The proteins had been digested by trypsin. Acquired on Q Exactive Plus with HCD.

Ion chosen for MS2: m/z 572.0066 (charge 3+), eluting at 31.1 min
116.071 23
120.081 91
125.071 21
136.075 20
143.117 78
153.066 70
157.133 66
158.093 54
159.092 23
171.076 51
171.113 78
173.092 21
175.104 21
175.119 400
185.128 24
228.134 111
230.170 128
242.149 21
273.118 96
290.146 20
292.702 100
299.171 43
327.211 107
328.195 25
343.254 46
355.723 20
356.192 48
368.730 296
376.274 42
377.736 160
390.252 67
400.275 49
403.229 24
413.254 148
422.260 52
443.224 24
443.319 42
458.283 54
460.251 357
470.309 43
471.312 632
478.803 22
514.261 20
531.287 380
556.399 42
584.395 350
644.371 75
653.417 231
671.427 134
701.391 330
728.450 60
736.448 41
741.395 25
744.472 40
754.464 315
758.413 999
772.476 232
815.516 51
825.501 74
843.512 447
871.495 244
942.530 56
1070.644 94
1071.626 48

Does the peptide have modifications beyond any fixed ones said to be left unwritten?
Yes, the peptide bears a TMT 6/10/11-plex tag on the N-terminus.

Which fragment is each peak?
* 175.119 = y1 +R
* 290.146 = y2 +D
* 403.229 = y3 +I
* 460.251 = y4 +G
* 531.287 = y5 +A
* 644.371 = y6 +L
* 701.391 = y7 +G
* 758.413 = y8 +G
* 871.495 = y9 +L
* 942.530 = y10 +A
* 343.254 = b1 +[+229.1629]-L
* 400.275 = b2 +G
* 471.312 = b3 +A
* 584.395 = b4 +I
* 671.427 = b5 +S
* 772.476 = b6 +T
* 843.512 = b7 +A
* 1070.644 = b10 +LGG
* 158.093 = y1-NH3
* 273.118 = y2-NH3
* 443.224 = y4-NH3
* 514.261 = y5-NH3
* 653.417 = b5-H2O
* 754.464 = b6-H2O
* 825.501 = b7-H2O
* 443.319 = a3
* 556.399 = a4
* 815.516 = a7
* 143.117 = internal-LG-CO
* 157.133 = internal-AI-CO
* 171.113 = internal-LG
* 173.092 = internal-TA
* 185.128 = internal-AI
* 228.134 = internal-LGG
* 242.149 = internal-GAI
* 299.171 = internal-ALGG
* 230.170 = cleaved tag

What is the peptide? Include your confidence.
  [+229.1629]-LGAISTALGGLAGIDR, firm